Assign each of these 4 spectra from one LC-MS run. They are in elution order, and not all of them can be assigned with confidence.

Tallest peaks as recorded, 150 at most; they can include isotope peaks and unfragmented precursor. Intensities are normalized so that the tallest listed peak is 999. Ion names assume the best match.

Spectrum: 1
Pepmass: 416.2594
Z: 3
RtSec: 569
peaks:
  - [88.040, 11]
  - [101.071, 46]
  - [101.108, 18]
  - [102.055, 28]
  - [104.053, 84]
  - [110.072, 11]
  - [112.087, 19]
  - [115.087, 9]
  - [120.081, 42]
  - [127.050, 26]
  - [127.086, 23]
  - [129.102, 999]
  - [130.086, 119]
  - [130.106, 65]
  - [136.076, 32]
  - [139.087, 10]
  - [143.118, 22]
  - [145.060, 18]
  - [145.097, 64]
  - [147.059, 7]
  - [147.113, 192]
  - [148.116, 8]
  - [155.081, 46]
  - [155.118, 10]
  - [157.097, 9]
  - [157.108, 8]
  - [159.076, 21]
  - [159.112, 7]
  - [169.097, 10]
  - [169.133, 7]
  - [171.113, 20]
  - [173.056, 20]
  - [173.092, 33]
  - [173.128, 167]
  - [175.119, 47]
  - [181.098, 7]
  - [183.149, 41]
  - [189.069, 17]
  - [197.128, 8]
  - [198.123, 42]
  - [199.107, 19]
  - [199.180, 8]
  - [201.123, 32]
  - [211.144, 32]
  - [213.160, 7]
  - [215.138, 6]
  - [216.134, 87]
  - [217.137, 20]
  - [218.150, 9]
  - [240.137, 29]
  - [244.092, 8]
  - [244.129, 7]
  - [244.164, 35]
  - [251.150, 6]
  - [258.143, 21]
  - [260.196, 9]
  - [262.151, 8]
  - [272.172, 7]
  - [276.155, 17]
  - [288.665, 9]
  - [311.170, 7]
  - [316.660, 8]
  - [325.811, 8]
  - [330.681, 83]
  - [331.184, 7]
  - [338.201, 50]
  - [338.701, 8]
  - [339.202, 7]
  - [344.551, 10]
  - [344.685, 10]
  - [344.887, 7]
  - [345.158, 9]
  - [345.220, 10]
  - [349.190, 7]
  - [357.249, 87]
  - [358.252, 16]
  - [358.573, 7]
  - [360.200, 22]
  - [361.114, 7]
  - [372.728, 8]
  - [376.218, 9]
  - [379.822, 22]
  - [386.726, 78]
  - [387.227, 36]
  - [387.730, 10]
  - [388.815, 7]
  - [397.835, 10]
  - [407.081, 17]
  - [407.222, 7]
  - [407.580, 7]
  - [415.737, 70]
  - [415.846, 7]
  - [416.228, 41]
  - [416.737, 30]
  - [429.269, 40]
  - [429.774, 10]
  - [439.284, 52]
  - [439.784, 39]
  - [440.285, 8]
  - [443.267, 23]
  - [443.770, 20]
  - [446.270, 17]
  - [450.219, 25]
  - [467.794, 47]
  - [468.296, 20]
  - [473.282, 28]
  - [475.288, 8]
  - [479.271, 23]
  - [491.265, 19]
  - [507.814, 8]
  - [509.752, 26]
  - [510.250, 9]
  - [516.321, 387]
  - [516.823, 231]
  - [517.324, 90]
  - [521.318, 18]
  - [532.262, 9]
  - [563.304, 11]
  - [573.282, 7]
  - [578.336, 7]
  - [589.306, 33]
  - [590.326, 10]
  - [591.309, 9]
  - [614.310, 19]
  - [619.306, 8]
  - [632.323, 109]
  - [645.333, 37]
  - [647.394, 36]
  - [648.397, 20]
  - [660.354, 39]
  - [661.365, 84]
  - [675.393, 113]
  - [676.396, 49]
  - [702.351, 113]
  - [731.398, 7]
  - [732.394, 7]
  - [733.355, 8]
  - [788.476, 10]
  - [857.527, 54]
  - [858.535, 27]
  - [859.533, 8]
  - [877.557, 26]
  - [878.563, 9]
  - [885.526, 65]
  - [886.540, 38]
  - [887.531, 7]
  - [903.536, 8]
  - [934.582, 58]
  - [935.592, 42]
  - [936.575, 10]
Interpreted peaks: 147.113 y1 | 260.196 y2 | 357.249 y3 | 877.557 y8 | 439.284 y8 2+ | 934.582 y9 | 467.794 y9 2+ | 516.321 y10 2+ | 344.551 y10 3+ | 216.134 b2 | 157.097 b3 2+ | 129.102 y1-H2O | 130.086 y1-NH3 | 198.123 b2-H2O | 199.107 b2-NH3 | 479.271 internal-PGPAR | 521.318 internal-PARPV | 101.108 K immonium | 112.087 R-NH3 immonium | 130.106 y1-H2O isotope | 148.116 y1 isotope | 217.137 b2 isotope | 344.887 y10 3+ isotope | 358.252 y3 isotope | 439.784 y8 2+ isotope | 440.285 y8 2+ 2nd isotope | 468.296 y9 2+ isotope | 516.823 y10 2+ isotope | 517.324 y10 2+ 2nd isotope | 878.563 y8 isotope | 935.592 y9 isotope
Interpretation: SKPGPARPVPLK
Confidence: 90%
Molecular formula: C57H99N17O14; Protein: NADP-dependent malic enzyme, mitochondrial (ME3, Q16798); Protein's organism: Homo sapiens

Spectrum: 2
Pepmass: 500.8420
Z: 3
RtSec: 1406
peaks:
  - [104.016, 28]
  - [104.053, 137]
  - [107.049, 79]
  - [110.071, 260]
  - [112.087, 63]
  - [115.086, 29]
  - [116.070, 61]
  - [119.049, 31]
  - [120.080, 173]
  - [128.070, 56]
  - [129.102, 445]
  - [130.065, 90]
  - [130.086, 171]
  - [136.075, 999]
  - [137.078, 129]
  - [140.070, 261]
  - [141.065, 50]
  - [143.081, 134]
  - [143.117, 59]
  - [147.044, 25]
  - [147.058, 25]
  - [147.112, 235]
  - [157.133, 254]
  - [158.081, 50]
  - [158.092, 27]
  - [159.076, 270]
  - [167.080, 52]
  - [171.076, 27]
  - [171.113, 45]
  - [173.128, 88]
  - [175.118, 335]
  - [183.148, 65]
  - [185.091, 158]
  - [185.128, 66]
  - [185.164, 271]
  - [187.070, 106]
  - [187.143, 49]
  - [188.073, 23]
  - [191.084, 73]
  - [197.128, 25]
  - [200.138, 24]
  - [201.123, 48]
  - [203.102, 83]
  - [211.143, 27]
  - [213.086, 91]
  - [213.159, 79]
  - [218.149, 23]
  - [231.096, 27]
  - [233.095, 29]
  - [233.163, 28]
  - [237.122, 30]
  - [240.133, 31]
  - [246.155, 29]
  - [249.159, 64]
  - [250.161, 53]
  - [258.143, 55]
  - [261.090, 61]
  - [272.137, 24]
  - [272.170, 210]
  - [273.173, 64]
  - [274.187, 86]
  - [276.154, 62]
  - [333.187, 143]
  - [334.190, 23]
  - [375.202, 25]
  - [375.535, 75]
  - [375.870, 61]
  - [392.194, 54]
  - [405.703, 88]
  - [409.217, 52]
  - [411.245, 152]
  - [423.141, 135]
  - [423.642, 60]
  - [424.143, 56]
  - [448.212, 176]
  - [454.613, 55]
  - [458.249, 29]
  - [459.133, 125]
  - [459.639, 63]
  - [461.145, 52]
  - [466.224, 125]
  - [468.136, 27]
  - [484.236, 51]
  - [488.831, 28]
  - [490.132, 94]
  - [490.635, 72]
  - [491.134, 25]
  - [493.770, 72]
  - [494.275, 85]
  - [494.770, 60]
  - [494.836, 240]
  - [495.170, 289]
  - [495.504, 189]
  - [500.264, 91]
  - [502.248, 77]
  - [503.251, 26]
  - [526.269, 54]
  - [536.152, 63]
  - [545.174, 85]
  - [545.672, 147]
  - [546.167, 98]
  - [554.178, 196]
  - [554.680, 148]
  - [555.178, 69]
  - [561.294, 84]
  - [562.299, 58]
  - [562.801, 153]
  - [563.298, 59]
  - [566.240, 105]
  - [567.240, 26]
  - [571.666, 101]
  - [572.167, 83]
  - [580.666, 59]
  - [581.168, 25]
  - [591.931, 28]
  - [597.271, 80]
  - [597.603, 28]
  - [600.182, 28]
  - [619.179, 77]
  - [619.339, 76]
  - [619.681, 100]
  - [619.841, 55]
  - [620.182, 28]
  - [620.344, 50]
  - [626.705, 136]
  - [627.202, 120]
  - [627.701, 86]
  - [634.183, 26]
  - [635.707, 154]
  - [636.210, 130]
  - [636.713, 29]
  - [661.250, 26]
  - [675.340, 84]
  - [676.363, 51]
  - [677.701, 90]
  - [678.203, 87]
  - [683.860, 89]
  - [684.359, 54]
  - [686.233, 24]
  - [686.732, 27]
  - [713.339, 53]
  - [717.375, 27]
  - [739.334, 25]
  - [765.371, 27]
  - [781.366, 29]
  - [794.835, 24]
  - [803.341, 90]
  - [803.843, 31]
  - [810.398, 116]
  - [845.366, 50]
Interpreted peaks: 147.112 y1 | 218.149 y2 | 392.194 y3 | 566.240 y4 | 461.145 y7 2+ | 554.178 y9 2+ | 635.707 y10 2+ | 424.143 y10 3+ | 686.233 y11 2+ | 231.096 b2 | 129.102 y1-H2O | 130.086 y1-NH3 | 200.138 y2-H2O | 201.123 y2-NH3 | 545.174 y9-H2O 2+ | 545.672 y9-NH3 2+ | 626.705 y10-H2O 2+ | 213.086 b2-H2O | 203.102 a2 | 494.836 precursor-H2O 3+ | 495.170 precursor-NH3 3+ | 104.053 M immonium | 136.075 Y immonium | 137.078 Y immonium isotope | 495.504 precursor-NH3 3+ isotope | 554.680 y9 2+ isotope | 555.178 y9 2+ 2nd isotope | 567.240 y4 isotope | 627.202 y10-H2O 2+ isotope | 627.701 y10-H2O 2+ 2nd isotope | 636.210 y10 2+ isotope | 636.713 y10 2+ 2nd isotope | 686.732 y11 2+ isotope
Interpretation: ETYGEMADC[+71.0371]C[+71.0371]AK with a calcium ion in place of two protons (+37.947 Da); the site is not settled
Confidence: 90%
Protein: Albumin (ALB, P02768); Protein's organism: Homo sapiens

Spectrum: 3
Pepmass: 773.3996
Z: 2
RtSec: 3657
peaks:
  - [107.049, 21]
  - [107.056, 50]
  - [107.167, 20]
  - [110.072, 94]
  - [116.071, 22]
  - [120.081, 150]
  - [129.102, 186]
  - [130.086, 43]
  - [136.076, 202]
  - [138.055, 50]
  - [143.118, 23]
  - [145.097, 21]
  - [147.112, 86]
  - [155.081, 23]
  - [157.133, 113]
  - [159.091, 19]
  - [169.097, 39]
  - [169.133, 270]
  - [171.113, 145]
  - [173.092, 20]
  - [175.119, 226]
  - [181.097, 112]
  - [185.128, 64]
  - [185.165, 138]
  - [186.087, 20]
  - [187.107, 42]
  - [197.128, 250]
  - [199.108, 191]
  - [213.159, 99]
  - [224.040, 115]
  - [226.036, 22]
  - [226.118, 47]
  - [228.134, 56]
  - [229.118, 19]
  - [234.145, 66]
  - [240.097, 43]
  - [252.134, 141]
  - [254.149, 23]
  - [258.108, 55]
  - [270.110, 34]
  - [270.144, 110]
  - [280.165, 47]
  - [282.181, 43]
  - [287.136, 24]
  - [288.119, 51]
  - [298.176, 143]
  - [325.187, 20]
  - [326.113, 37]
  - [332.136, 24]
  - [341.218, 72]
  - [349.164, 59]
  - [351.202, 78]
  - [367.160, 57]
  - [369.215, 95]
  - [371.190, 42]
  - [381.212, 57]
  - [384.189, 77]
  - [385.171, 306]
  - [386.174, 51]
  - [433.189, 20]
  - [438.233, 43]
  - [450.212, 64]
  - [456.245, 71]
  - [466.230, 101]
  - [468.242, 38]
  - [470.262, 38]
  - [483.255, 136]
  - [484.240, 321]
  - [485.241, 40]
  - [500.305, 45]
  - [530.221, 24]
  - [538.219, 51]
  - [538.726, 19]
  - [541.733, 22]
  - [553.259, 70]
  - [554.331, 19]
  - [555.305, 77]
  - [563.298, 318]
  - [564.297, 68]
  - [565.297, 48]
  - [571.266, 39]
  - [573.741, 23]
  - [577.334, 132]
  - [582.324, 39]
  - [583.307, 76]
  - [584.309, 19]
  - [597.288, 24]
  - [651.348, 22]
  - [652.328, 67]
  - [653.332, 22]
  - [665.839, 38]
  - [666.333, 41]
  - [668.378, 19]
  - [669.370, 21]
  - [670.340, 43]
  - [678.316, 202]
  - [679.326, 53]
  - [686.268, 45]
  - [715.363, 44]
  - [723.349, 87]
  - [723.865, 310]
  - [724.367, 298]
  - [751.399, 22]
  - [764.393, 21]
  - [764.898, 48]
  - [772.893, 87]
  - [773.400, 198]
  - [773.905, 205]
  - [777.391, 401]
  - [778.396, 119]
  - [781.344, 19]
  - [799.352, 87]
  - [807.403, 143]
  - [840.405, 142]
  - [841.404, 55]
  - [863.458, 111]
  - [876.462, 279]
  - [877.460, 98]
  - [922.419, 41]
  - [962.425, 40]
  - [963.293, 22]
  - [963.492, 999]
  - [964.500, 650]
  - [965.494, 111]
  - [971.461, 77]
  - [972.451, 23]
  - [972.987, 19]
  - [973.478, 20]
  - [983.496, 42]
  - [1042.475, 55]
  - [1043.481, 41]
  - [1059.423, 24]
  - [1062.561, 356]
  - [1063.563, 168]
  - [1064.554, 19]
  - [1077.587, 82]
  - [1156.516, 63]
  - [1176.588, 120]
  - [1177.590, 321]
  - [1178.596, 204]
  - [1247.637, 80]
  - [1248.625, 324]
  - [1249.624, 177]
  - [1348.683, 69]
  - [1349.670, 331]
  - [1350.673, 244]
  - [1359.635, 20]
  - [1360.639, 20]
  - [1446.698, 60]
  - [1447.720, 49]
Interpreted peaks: 175.119 y1 | 349.164 y2 | 450.212 y3 | 563.298 y4 | 678.316 y5 | 777.391 y6 | 876.462 y7 | 963.492 y8 | 1062.561 y9 | 1177.590 y10 | 1248.625 y11 | 1349.670 y12 | 723.865 y13 2+ | 197.128 b2 | 298.176 b3 | 369.215 b4 | 484.240 b5 | 583.307 b6 | 670.340 b7 | 983.496 b10 | 332.136 y2-NH3 | 433.189 y3-NH3 | 666.333 y12-H2O 2+ | 280.165 b3-H2O | 351.202 b4-H2O | 466.230 b5-H2O | 652.328 b7-H2O | 751.399 b8-H2O | 169.133 a2 | 341.218 a4 | 456.245 a5 | 764.393 precursor-H2O 2+ | 773.400 precursor 2+ | 145.097 internal-TA-CO | 155.081 internal-TA-H2O | 169.097 internal-VS-H2O | 171.113 internal-PT-CO | 173.092 internal-TA | 181.097 internal-PT-H2O | 187.107 internal-VS | 199.108 internal-PT | 229.118 internal-DL | 252.134 internal-PTA-H2O | 270.110 internal-TAN[+0.9840]-H2O | 270.144 internal-PTA | 288.119 internal-TAN[+0.9840] | 385.171 internal-PTAN[+0.9840] | 386.174 internal-PTAN[+0.9840] isotope | 485.241 b5 isotope | 564.297 y4 isotope | 565.297 y4 2nd isotope | 584.309 b6 isotope | 653.332 b7-H2O isotope | 679.326 y5 isotope | 724.367 y13 2+ isotope | 773.905 precursor 2+ isotope | 778.396 y6 isotope | 877.460 y7 isotope | 964.500 y8 isotope | 1063.563 y9 isotope | 1178.596 y10 isotope | 1249.624 y11 isotope | 1350.673 y12 isotope
Interpretation: VPTAN[+0.9840]VSVVDLTC[+71.0371]R
Confidence: 99%
Molecular formula: C65H112N18O23S; Protein: Glyceraldehyde-3-phosphate dehydrogenase (GAPDH, P04406); Protein's organism: Homo sapiens

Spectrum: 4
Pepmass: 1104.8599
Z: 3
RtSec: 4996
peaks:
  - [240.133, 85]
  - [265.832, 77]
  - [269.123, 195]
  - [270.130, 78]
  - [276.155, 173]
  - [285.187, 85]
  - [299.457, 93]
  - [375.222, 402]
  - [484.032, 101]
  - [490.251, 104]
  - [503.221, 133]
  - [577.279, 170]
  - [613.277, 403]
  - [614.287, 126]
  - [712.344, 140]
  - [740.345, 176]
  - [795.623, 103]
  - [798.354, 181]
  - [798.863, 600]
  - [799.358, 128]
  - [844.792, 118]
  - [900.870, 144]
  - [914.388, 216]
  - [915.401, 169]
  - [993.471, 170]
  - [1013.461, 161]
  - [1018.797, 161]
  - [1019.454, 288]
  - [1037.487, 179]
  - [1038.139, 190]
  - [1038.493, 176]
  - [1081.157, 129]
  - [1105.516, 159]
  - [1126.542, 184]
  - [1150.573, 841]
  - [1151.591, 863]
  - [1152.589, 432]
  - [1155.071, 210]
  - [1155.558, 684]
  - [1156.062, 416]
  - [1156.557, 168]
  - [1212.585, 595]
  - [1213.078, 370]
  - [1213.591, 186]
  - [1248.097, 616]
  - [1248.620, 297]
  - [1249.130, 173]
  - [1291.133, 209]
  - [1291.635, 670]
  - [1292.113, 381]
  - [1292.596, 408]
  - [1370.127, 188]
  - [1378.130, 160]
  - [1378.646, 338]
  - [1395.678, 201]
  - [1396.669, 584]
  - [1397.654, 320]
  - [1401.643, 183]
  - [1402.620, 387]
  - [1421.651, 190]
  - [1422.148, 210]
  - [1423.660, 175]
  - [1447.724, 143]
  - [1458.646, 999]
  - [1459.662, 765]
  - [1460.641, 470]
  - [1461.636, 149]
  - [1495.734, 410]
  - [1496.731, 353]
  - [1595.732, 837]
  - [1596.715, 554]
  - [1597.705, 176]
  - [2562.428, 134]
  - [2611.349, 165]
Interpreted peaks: 276.155 y2 | 375.222 y3 | 490.251 y4 | 577.279 y5 | 740.345 y6 | 914.388 y7 | 1401.643 y11 | 1458.646 y12 | 1595.732 y13 | 798.354 y13 2+ | 1126.542 y19 2+ | 1155.071 y20 2+ | 1291.133 y23 2+ | 1378.130 y24 2+ | 1421.651 y25 2+ | 240.133 b3-H2O | 1402.620 b26-NH3 2+ | 269.123 internal-GPN | 1291.635 y23 2+ isotope | 1422.148 y25 2+ isotope
Interpretation: SLGPNSC[+71.0371]SANGPGLYLIHGPNLYC[+71.0371]YSDVEK picked at isotope +2
Confidence: 75%
Close rivals: SLGPNSC[+71.0371]SAN[+0.9840]GPGLYLIHGPNLYC[+71.0371]YSDVEK picked at isotope +1, probability 15%
Either deamidation, or the instrument picked a heavier isotope.
Protein: Hemopexin (HPX, P02790); Protein's organism: Homo sapiens

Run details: The sample material stems from Homo sapiens. Conditions of this sample: material: brain tissue, Brodmann area 39; extract: sarkosyl-insoluble fraction; clinical group: Pick's disease. The protease used was trypsin. Measured on Q Exactive HF (HCD).